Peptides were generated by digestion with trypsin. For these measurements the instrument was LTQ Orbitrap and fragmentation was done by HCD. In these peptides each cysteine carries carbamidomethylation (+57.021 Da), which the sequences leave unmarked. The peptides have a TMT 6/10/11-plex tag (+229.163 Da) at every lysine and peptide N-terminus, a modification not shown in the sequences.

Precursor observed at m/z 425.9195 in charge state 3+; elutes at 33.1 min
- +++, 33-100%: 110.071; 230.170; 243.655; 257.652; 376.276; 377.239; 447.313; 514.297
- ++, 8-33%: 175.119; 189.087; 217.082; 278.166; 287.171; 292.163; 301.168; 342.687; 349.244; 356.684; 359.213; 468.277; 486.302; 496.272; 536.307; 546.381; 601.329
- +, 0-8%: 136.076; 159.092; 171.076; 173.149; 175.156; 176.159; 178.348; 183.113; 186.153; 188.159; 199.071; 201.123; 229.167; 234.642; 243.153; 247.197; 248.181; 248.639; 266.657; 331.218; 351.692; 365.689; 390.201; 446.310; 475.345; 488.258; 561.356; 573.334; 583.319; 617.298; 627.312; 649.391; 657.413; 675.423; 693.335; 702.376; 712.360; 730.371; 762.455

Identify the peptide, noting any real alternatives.
  FHSEVAK, 0.99

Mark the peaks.
447.31 y2 | 230.17 cleaved tag | 377.24 b1 | 376.28 y1 | 257.65 b2^2 | 110.07 Imm-H | 514.30 b2 | 292.16 b3-H2O^2 | 546.38 y3 | 301.17 b3^2 | 349.24 a1 | 486.30 a2 | 356.68 b4-H2O^2 | 601.33 b3 | 217.08 internal-SE | 189.09 internal-SE-CO | 730.37 b4 | 365.69 b4^2 | 583.32 b3-H2O | 675.42 y4 | 702.38 a4 | 657.41 y4-H2O | 199.07 internal-SE-H2O | 762.46 y5 | 573.33 a3 | 712.36 b4-H2O

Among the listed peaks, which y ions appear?
y1, y2, y3, y4 and y5.

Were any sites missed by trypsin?
None.

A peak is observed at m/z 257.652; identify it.
m/z: 257.652 | Ion: b2^2 | Description: the first 2 residues (FH), charge 2+

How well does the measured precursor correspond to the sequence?
The theoretical value, m/z 425.9202, yields a relative error of -1.7 ppm.